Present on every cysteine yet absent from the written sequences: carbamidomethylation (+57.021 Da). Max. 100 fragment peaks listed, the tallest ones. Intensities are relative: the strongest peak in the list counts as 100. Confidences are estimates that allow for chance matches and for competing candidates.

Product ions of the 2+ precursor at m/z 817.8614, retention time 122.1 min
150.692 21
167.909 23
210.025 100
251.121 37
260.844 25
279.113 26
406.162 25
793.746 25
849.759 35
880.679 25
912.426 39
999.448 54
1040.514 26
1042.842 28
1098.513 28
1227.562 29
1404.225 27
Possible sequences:
#1 MFEEVSSPFAYDGR [probable, 90%]
Modified residues: none
Chemical formula: C73H103N17O24S
Calculated mass: 1633.7083 Da
Explained intensity: 42%
Bonds covered: 5 of 13
Neutral mass: 1633.708 Da
Ions assigned:
| m/z | ion |
|---|---|
| 251.121 | a2 |
| 279.113 | b2 |
| 406.162 | internal-FEE |
| 912.426 | y8 |
| 999.448 | y9 |
| 1098.513 | y10 |
| 1227.562 | y11 |

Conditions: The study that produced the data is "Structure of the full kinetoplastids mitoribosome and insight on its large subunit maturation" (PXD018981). The study covers Leishmania tarentolae and Trypanosoma cruzi cruzi. Protein digestion was performed with trypsin. The data come from Q Exactive.